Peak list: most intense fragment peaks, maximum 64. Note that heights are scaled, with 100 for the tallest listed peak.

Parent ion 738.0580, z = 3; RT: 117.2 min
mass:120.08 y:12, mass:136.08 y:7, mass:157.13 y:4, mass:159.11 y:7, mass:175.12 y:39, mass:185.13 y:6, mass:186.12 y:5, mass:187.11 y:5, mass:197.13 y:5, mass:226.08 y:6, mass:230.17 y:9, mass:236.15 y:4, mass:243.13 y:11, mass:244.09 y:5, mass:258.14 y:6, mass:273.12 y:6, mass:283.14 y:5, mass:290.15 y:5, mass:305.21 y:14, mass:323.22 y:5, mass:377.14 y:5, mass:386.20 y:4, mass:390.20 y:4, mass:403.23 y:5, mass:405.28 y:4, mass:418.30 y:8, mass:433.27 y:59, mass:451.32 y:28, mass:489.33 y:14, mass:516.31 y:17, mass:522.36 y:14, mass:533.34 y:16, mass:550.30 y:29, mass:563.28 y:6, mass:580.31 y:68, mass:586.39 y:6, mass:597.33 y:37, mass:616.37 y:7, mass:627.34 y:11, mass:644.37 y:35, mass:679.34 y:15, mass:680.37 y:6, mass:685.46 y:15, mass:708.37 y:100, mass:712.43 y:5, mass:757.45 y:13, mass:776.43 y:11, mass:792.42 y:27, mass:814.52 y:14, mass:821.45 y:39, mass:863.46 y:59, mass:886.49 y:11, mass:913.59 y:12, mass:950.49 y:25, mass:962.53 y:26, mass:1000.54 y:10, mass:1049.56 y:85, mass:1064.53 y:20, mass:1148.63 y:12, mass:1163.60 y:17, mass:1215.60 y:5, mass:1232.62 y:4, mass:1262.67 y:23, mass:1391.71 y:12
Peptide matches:
#1 (+304.21)-QM(+15.99)QLENVSVALEFLDR (confident)
PTMs: a TMTpro tag on the N-terminus and oxidation on M2; Elemental formula: C90[13C]7H159N23[15N]2O31S; Precursor mass error: -0.4 ppm; Intensity explained: 78%; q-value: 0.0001; Taxon: Mus musculus; Order taken from the database: none
Peaks accounted for: {"imm F": 120.08, "internal AL-CO": 157.13, "internal VS-CO": 159.11, "y1": 175.12, "internal AL": 185.13, "internal VS": 187.11, "internal EN-H2O": 226.08, "internal LE": 243.13, "internal EN": 244.09, "internal SVA": 258.14, "y2-NH3": 273.12, "y2": 290.15, "intact tag": 305.21, "y3-NH3": 386.20, "internal LEF": 390.20, "y3": 403.23, "a1": 405.28, "b1": 433.27, "b2-CH4SO": 516.31, "y4": 550.30, "b2-NH3": 563.28, "b2": 580.31, "b3-CH4SO": 644.37, "y5": 679.34, "a3": 680.37, "b3": 708.37, "b4-CH4SO": 757.45, "y6": 792.42, "b4": 821.45, "y7": 863.46, "b5-CH4SO": 886.49, "b5": 950.49, "y8": 962.53, "b6-CH4SO": 1000.54, "y9": 1049.56, "b6": 1064.53, "y10": 1148.63, "b7": 1163.60, "b8-H2O": 1232.62, "y11": 1262.67, "y12": 1391.71}

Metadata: Sample organism: Mus musculus. Peptides were generated by digestion with trypsin. The mass spectrometer was Orbitrap Fusion Lumos.